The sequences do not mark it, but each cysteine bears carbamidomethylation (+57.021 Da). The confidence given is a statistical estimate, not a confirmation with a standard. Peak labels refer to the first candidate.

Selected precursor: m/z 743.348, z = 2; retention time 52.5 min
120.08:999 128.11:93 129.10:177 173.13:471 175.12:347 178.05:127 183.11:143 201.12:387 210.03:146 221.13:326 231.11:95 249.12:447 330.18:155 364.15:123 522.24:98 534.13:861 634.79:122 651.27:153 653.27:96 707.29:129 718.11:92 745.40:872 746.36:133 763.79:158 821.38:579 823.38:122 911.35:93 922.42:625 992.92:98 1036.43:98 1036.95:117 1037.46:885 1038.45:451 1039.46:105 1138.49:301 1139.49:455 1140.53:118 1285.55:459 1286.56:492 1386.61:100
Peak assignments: immonium F at 120.08, a2 at 173.13, y1 at 175.12, b2-H2O at 183.11, b2 at 201.12, internal TF-CO at 221.13, internal TF at 249.12, b3-H2O at 330.18, internal FTD at 364.15, y4 at 522.24, y11-NH3^2 at 634.79, y5 at 651.27, y6-H2O at 746.36, y7 at 821.38, y8 at 922.42, y9 at 1037.46, y10 at 1138.49, y11 at 1285.55, y11 M+1 at 1286.56, y12 at 1386.61
First choice: VTFTDTGLESEMR
Confidence in the match: very high, 99%
Runners-up: none
PTMs: none
Matched intensity: 62%
Backbone bonds with an ion: 9 of 12
From protein: General secretion pathway protein E (gspE, Q55155)
Position in protein: 628-640
Protein's organism: Synechocystis sp.
Residues the ladder does not order: G7-L8, S10-M12

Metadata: The sample was obtained from Synechocystis sp. PCC 6803 substr. GT-S. Sample details: treatment: BS3 chemical cross-linking. Protease: trypsin. Acquisition instrument: Q Exactive HF.